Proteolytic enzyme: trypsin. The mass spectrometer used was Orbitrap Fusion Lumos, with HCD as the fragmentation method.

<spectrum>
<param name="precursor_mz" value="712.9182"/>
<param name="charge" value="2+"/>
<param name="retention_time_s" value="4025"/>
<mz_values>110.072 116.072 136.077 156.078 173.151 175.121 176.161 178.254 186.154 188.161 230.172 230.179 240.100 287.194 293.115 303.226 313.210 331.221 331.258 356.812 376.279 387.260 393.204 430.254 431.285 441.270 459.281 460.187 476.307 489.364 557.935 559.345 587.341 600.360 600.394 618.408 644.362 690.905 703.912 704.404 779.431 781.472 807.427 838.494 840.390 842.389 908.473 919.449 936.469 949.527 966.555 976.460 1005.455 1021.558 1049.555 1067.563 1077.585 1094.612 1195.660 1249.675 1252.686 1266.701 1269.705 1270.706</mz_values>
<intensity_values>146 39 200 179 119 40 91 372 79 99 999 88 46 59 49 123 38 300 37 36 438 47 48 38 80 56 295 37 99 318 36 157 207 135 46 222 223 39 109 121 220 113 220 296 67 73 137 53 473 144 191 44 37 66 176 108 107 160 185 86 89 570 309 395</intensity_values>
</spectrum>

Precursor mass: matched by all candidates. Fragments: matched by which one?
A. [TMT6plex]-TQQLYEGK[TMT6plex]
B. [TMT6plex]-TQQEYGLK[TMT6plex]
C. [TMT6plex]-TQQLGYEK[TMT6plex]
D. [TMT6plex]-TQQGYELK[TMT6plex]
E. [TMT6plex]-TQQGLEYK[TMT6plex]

Candidate D.

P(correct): 99%
Peaks accounted for:
ion	m/z
imm(Y)	136.077
tag ion	230.172
YE internal	293.115
a1	303.226
b1	331.221
y1	376.279
a2	431.285
b2-H2O	441.270
b2	459.281
y2	489.364
a3	559.345
b3	587.341
y3-H2O	600.394
y3	618.408
b4	644.362
parent-H2O^2	703.912
parent-NH3^2	704.404
a5	779.431
y4	781.472
b5	807.427
y5	838.494
a6	908.473
b6-NH3	919.449
b6	936.469
y6-NH3	949.527
y6	966.555
a7	1021.558
b7	1049.555
y7-NH3	1077.585
y7	1094.612